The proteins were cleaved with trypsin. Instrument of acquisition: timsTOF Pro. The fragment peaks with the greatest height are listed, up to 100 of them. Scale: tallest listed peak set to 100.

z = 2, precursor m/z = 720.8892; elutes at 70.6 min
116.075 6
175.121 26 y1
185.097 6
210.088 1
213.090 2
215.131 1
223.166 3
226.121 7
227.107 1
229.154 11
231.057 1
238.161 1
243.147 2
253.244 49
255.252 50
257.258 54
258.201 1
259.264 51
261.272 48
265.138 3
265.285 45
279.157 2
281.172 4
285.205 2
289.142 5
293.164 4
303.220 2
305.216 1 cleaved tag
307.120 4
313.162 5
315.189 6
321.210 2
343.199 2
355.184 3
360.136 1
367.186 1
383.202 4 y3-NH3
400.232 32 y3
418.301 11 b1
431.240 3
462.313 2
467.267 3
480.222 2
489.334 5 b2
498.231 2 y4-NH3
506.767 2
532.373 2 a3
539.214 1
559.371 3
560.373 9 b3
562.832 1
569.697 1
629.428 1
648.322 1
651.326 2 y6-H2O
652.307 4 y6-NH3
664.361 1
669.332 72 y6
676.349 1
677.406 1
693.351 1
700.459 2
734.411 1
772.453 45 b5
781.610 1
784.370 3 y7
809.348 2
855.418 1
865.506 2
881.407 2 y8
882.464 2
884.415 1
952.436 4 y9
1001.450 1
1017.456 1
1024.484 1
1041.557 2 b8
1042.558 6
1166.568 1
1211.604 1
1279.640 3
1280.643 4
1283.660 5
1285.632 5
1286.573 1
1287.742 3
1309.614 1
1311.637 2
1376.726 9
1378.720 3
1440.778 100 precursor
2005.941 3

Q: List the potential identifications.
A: [TMTpro]-LAAPDPGDPQR
Confidence: 99%
Next best: -